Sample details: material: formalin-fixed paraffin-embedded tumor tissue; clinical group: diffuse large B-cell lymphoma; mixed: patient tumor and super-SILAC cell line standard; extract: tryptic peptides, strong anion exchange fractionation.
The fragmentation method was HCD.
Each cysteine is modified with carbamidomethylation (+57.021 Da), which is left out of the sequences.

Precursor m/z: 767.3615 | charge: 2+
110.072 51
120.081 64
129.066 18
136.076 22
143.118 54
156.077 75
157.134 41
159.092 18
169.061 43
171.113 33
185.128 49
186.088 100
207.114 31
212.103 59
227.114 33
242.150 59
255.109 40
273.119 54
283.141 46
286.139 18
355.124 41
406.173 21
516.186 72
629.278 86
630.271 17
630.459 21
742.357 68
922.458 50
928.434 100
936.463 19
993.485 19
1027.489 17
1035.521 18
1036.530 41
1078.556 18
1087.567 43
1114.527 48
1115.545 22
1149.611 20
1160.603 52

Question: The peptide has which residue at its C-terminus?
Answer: It is histidine (H).

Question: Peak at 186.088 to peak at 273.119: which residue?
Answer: The difference is 87.031, which corresponds to serine (S), residue mass 87.032.

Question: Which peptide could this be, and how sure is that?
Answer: GQSFSVWILCEAH - near certain, 99%

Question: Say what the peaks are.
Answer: 110.07 [immonium H], 120.08 [immonium F], 156.08 [y1], 159.09 [immonium W], 169.06 [b2-17], 186.09 [b2], 227.11 [y2], 255.11 [b3-18], 273.12 [b3], 516.19 [y4], 742.36 [y6], 928.43 [y7], 1114.53 [y9]

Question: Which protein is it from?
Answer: Galectin-9B (LGALS9B, Q3B8N2), residues 304 to 316; it is shared, with other genes numbering 2.

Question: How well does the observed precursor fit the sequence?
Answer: The m/z calculates to 767.3614, so the error is +0.2 ppm.

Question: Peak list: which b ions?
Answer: b2 and b3.